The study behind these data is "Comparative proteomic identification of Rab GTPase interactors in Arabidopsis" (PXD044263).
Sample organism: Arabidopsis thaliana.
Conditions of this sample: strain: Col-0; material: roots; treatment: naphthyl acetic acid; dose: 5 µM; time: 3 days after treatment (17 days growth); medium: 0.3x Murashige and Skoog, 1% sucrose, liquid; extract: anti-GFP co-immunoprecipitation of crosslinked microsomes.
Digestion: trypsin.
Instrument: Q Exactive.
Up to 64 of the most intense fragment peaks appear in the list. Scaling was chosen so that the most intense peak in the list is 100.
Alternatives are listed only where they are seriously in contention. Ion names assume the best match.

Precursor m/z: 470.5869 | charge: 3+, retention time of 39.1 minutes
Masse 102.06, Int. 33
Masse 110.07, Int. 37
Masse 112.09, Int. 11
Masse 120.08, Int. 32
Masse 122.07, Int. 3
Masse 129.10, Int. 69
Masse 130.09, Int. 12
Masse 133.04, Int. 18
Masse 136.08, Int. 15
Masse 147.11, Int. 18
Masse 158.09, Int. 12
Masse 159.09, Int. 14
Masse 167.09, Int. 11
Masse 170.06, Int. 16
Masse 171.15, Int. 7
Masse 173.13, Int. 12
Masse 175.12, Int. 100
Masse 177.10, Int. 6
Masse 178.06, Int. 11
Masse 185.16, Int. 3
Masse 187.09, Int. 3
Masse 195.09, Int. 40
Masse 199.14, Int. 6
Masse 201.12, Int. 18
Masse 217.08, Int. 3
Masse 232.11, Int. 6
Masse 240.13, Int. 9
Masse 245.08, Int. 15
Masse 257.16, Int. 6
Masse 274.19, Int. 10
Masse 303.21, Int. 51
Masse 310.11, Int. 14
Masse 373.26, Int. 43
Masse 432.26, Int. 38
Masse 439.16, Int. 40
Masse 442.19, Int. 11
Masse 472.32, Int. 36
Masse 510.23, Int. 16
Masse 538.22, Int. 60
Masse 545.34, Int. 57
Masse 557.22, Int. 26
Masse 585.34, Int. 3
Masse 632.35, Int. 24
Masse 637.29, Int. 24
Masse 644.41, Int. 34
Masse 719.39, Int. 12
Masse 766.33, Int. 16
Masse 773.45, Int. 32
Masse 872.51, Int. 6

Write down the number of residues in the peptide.
12 amino acid residues.

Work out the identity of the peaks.
175.12: y1 +R, 303.21: y2 +K, 432.26: y3 +E, 545.34: y4 +I, 644.41: y5 +V, 773.45: y6 +E, 872.51: y7 +V, 195.09: b2 +GH, 310.11: b3 +D, 439.16: b4 +E, 538.22: b5 +V, 637.29: b6 +V, 766.33: b7 +E, 158.09: y1-NH3, 167.09: a2, 510.23: a5, 171.15: int VV-CO, 199.14: int VV, 245.08: int DE, 102.06: immonium E, 110.07: immonium H, 112.09: immonium R-NH3

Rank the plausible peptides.
  GHDEVVEVIEKR (prob. 90%)
Probable second peptide in the scan: ESKDDISC(+57.02)VVVR (3+, m/z 469.57): 217.08: b2, 274.19: y2, 373.26: y3, 472.32: y4, 632.35: y5, 719.39: y6